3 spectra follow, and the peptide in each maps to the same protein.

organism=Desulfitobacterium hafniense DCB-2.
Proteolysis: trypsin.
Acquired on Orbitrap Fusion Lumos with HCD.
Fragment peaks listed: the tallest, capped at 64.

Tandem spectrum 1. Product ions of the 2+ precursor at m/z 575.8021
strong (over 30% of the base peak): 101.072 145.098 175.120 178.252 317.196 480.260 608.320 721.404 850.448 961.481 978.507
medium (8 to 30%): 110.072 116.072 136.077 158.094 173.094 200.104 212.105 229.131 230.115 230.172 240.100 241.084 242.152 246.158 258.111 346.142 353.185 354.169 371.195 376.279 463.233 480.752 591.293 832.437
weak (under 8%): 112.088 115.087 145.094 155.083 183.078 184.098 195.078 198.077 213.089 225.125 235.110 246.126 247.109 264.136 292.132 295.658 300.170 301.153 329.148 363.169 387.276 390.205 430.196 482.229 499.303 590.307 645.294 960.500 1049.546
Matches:
1. TAQELQYAAR: confident
Annotation:
- 175.120: y1
- 246.158: y2
- 317.196: y3
- 480.260: y4
- 608.320: y5
- 721.404: y6
- 850.448: y7
- 978.507: y8
- 1049.546: y9
- 173.094: b2
- 301.153: b3
- 430.196: b4
- 158.094: y1-NH3
- 229.131: y2-NH3
- 300.170: y3-NH3
- 463.233: y4-NH3
- 591.293: y5-NH3
- 832.437: y7-H2O
- 960.500: y8-H2O
- 961.481: y8-NH3
- 480.752: y8-H2O 2+
- 155.083: b2-H2O
- 145.098: a2
- 200.104: int AQ
- 230.115: int QE-CO
- 235.110: int YA
- 240.100: int QE-H2O
- 242.152: int LQ
- 258.111: int QE
- 264.136: int QY-CO
- 292.132: int QY
- 329.148: int AQE
- 353.185: int QEL-H2O
- 363.169: int QYA
- 371.195: int QEL
- 101.072: immonium Q
- 112.088: immonium R-NH3
- 136.077: immonium Y

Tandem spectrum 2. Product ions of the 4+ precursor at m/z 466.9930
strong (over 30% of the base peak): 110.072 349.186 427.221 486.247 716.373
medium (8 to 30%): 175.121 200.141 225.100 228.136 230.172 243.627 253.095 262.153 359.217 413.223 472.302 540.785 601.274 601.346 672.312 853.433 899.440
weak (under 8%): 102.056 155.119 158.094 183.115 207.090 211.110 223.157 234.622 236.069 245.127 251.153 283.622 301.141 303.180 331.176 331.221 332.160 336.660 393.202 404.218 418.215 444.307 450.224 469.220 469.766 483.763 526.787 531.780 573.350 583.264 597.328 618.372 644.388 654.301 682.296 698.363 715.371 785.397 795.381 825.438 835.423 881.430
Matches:
1. (+229.16)-Q(+0.98)IEDHINLADHSSR: confident
Annotation:
- 175.121: y1
- 262.153: y2
- 349.186: y3
- 486.247: y4
- 243.627: y4 2+
- 601.274: y5
- 301.141: y5 2+
- 672.312: y6
- 336.660: y6 2+
- 785.397: y7
- 393.202: y7 2+
- 899.440: y8
- 450.224: y8 2+
- 359.217: b1
- 472.302: b2
- 601.346: b3
- 716.373: b4
- 853.433: b5
- 427.221: b5 2+
- 483.763: b6 2+
- 540.785: b7 2+
- 597.328: b8 2+
- 158.094: y1-NH3
- 245.127: y2-NH3
- 331.176: y3-H2O
- 332.160: y3-NH3
- 469.220: y4-NH3
- 234.622: y4-H2O 2+
- 583.264: y5-H2O
- 654.301: y6-H2O
- 881.430: y8-H2O
- 698.363: b4-H2O
- 835.423: b5-H2O
- 418.215: b5-H2O 2+
- 531.780: b7-H2O 2+
- 331.221: a1
- 444.307: a2
- 573.350: a3
- 825.438: a5
- 200.141: int IN-CO
- 207.090: int HS-H2O
- 223.157: int HI-CO
- 225.100: int HS
- 228.136: int IN
- 251.153: int HI
- 253.095: int DH
- 102.056: immonium E
- 110.072: immonium H
- 230.172: cleaved tag

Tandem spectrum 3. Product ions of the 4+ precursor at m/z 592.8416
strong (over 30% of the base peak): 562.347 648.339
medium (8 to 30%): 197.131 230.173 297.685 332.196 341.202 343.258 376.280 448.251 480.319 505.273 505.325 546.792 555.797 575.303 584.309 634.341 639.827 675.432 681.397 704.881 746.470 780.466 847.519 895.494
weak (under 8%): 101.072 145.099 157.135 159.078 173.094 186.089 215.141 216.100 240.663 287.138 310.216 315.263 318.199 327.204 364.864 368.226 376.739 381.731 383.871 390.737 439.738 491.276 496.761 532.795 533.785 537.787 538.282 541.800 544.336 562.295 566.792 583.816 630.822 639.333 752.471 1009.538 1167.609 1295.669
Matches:
1. (+229.16)-IHNSVDNTGQIITALGEK(+229.16): confident
Annotation:
- 376.280: y1
- 505.325: y2
- 562.347: y3
- 675.432: y4
- 746.470: y5
- 847.519: y6
- 343.258: b1
- 480.319: b2
- 240.663: b2 2+
- 297.685: b3 2+
- 681.397: b4
- 341.202: b4 2+
- 780.466: b5
- 390.737: b5 2+
- 895.494: b6
- 448.251: b6 2+
- 1009.538: b7
- 505.273: b7 2+
- 555.797: b8 2+
- 1167.609: b9
- 584.309: b9 2+
- 1295.669: b10
- 648.339: b10 2+
- 704.881: b11 2+
- 544.336: y3-H2O
- 332.196: b4-H2O 2+
- 381.731: b5-H2O 2+
- 439.738: b6-NH3 2+
- 496.761: b7-NH3 2+
- 546.792: b8-H2O 2+
- 575.303: b9-H2O 2+
- 639.333: b10-H2O 2+
- 639.827: b10-NH3 2+
- 315.263: a1
- 752.471: a5
- 145.099: int TA-CO
- 159.078: int TG
- 173.094: int TA
- 186.089: int GQ
- 197.131: int IT-H2O
- 215.141: int IT
- 216.100: int NT
- 287.138: int TGQ
- 101.072: immonium Q
- 230.173: cleaved tag

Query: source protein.
Methyl-accepting chemotaxis sensory transducer (Dhaf_4362, B8FVG5).

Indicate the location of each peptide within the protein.
QIEDHINLADHSSR (203-216), IHNSVDNTGQIITALGEK (239-256), TAQELQYAAR (431-440).

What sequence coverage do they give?
42/445 residues (9%).